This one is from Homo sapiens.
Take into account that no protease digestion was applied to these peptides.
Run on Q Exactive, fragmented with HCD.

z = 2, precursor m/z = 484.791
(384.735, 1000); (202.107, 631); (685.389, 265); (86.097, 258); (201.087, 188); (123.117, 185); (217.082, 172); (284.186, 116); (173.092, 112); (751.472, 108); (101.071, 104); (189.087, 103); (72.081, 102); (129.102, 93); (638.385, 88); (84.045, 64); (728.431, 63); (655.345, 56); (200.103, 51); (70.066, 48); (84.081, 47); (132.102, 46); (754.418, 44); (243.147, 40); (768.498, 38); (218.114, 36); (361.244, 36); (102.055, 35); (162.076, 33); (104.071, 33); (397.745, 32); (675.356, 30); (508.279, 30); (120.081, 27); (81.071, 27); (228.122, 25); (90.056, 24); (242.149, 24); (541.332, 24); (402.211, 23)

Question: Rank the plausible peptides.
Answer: AEVKPILQA (99%)

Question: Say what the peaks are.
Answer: 70.066: P immonium, 72.081: V immonium, 84.045: E-H2O immonium, 84.081: K-NH3 immonium, 86.097: L/I immonium, 90.056: y1, 101.071: Q immonium, 102.055: E immonium, 173.092: a2, 200.103: y2-H2O, 201.087: b2, 218.114: y2, 508.279: b5-NH3, 541.332: y5, 638.385: b6, 751.472: b7, 768.498: y7

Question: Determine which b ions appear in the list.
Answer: b2, b6 and b7.

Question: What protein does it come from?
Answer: Cytoplasmic tRNA 2-thiolation protein 2 (CTU2, Q2VPK5), residues 131 to 139.

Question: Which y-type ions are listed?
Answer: y1, y2, y5 and y7.